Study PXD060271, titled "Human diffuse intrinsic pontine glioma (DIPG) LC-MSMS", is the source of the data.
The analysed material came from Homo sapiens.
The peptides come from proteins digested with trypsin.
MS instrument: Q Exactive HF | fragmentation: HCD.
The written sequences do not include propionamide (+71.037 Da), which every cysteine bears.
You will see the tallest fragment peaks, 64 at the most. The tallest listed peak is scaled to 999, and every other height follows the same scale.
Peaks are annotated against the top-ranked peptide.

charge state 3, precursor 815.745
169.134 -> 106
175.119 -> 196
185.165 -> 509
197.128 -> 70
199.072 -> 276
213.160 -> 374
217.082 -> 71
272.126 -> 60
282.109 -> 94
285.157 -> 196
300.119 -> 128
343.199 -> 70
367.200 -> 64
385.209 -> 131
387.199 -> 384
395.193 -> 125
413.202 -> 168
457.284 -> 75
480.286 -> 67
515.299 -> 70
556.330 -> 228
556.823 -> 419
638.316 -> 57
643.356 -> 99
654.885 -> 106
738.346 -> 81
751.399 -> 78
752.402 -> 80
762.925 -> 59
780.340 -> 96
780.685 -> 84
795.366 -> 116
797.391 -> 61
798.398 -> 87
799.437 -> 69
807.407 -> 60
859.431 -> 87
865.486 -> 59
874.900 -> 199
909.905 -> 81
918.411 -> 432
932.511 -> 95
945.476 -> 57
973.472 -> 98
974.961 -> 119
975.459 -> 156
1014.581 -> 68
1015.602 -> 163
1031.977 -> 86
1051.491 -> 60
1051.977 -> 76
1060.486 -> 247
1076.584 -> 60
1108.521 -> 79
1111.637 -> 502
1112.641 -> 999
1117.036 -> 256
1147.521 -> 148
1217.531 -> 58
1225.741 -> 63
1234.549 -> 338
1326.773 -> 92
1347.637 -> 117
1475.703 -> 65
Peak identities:
  175.119 y1
  387.199 y3
  515.299 y4
  643.356 y5
  859.431 y7
  973.472 y8
  1147.521 y9
  1234.549 y10
  1347.637 y11
  1475.703 y12
  738.346 y12^2+
  874.900 y15^2+
  918.411 y16^2+
  974.961 y17^2+
  1031.977 y18^2+
  1060.486 y19^2+
  1117.036 y20^2+
  213.160 b2
  1217.531 y10-17
  909.905 y16-17^2+
  1051.491 y19-18^2+
  1051.977 y19-17^2+
  1108.521 y20-17^2+
  480.286 b5-17
  185.165 a2
  199.072 internal TD-18
  217.082 internal TD
  285.157 internal LGN
  975.459 y17^2+ iso1
Possible sequences: {"LVLGNLSGTDQLSCNSEQKPDR": "99%"}
Modified residues: only the fixed ones
Formula: C100H169N31O38S
Explained intensity: 51%
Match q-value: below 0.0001
Source protein: Tyrosine-protein phosphatase non-receptor type 13 (PTPN13, Q12923)
Position in protein: 175-196
Taxon: Homo sapiens
Measured neutral mass: 2444.213 Da
Order taken from the database: L1-V2, G8-D10, S16-E17, P20-D21